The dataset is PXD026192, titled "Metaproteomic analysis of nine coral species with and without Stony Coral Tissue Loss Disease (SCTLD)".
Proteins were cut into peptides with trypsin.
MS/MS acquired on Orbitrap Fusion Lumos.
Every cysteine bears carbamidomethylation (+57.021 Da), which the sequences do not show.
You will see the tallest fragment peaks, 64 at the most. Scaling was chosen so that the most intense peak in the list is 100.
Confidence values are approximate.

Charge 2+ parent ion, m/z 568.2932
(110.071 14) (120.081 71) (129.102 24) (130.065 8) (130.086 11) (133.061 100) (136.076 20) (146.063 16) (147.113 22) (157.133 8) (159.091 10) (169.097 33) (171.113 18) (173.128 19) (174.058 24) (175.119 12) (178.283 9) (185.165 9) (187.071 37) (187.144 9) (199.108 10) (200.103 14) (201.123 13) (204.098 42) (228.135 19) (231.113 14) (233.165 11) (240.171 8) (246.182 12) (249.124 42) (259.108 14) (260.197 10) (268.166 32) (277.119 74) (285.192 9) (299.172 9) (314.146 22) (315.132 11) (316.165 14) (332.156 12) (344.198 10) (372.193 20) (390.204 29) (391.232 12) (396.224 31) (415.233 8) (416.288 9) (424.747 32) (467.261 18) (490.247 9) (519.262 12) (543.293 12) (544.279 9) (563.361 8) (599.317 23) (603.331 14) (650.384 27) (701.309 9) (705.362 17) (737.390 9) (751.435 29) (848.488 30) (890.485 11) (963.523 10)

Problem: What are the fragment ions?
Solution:
133.061 → y1 +N
204.098 → y2 +A
332.156 → y3 +Q
599.317 → y6 +PAV
277.119 → b2 +EF
390.204 → b3 +I
705.362 → b6 +FPA
187.071 → y2-NH3
314.146 → y3-H2O
315.132 → y3-NH3
259.108 → b2-H2O
372.193 → b3-H2O
519.262 → b4-H2O
249.124 → a2
268.166 → int PAV
299.172 → int AVQ
316.165 → int FPA
396.224 → int PAVQ
415.233 → int FPAV
467.261 → int PAVQA
120.081 → imm(F)

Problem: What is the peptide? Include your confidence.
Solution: EFIFPAVQAN
Reliability: 0.99

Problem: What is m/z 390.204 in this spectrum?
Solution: m/z 390.204, ion b3, the first 3 residues (EFI), charge 1+.

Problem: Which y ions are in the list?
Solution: y1, y2, y3 and y6.

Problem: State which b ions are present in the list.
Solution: b2, b3 and b6.